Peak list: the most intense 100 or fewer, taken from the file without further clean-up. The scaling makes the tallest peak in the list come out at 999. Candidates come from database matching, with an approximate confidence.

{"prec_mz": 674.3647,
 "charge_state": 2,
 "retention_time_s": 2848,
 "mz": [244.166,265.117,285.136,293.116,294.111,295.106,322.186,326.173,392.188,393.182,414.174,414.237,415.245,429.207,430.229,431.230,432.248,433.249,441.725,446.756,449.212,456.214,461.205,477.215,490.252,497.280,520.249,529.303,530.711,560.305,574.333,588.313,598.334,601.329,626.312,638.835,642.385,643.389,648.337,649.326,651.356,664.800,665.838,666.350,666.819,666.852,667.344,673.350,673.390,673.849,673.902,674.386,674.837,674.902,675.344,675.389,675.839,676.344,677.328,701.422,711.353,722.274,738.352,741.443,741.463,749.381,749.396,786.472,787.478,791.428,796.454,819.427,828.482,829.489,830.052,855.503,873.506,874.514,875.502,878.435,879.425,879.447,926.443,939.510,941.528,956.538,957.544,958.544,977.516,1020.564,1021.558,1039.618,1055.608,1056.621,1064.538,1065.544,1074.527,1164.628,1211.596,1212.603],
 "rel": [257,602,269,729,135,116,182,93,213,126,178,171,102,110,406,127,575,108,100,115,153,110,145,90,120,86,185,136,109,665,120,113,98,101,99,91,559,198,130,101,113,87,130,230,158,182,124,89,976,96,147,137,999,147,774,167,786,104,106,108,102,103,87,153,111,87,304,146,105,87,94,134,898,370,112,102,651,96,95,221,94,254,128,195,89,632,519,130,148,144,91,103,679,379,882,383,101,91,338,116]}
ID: YEVQSVLVGEPK
Certainty: firm
Mods: none; Formula: C61H98N14O20; Precursor error: +4.9 ppm; Intensity explained: 34%; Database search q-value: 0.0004
Interpreted peaks: 828.482 is y8; 293.116 is b2; 1055.608 is y10; 956.538 is y9; 265.117 is a2; 642.385 is y6; 957.544 is y9 iso1; 430.229 is y4; 1056.621 is y10 iso1; 829.489 is y8 iso1; 244.166 is y2; 392.188 is b3; 643.389 is y6 iso1; 939.510 is y9-NH3; 520.249 is b4; 414.237 is int VQSV; 741.443 is y7; 529.303 is y5; 819.427 is b7; 665.838 is parent-NH3(2+); 958.544 is y9 iso2; 431.230 is y4 iso1; 415.245 is int VQSV iso1; 791.428 is a7
Likely co-fragmented peptide: GQGSFTVLGAPTSK/2 at m/z 675.36, with 432.248 is y4; 560.305 is y6; 673.390 is y7; 677.328 is b7; 873.506 is y9; 1164.628 is y12

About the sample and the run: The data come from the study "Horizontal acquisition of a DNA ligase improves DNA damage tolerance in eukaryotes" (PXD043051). Organism(s): Adineta vaga. Experimental condition: material: whole animal soluble protein extract. enzyme=trypsin. The data come from timsTOF Pro.